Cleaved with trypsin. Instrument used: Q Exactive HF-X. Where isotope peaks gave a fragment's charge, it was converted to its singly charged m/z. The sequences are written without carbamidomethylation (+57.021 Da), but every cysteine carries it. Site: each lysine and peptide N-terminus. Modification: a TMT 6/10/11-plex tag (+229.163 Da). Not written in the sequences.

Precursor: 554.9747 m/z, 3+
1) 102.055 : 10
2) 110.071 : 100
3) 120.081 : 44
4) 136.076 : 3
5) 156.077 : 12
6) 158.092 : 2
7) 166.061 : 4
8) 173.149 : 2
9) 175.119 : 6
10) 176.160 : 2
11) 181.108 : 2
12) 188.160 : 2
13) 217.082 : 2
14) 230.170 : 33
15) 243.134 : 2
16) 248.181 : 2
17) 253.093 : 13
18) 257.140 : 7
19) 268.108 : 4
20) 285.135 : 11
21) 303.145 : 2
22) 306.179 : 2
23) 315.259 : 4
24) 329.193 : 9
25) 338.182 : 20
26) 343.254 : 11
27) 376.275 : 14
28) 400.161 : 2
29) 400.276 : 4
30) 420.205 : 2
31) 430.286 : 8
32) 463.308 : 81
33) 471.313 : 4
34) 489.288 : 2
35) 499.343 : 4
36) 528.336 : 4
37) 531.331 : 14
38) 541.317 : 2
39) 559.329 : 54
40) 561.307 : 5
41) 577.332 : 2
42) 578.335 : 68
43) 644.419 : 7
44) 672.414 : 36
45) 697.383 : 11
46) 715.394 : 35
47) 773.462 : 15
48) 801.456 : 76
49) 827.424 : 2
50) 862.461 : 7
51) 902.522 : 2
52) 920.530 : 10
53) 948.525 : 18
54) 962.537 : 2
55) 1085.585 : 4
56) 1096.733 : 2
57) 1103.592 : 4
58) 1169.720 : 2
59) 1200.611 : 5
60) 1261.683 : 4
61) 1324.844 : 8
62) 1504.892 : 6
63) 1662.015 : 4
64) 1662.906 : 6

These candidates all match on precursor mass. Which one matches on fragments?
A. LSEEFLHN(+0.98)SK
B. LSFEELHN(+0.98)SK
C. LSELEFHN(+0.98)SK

C: LSELEFHN(+0.98)SK. Counting the matched b and y ions gives 10 for A, 9 for B and 13 for C.

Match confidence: 99%
Fragment ions: E immonium (102.055); H immonium (110.071); F immonium (120.081); internal SE (217.082); tag ion (230.170); internal EL (243.134); internal HN(+0.98) (253.093); internal FH-CO (257.140); internal FH (285.135); a(1) (315.259); b(1) (343.254); y(1) (376.275); internal FHN(+0.98) (400.161); b(2) (430.286); y(2) (463.308); a(3) (531.331); b(3)-H2O (541.317); b(3) (559.329); y(3)-NH3 (561.307); y(3) (578.335); a(4) (644.419); b(4) (672.414); y(4)-H2O (697.383); y(4) (715.394); a(5) (773.462); b(5) (801.456); y(5) (862.461); a(6) (920.530); b(6) (948.525); b(7) (1085.585); b(8) (1200.611); precursor (1662.906)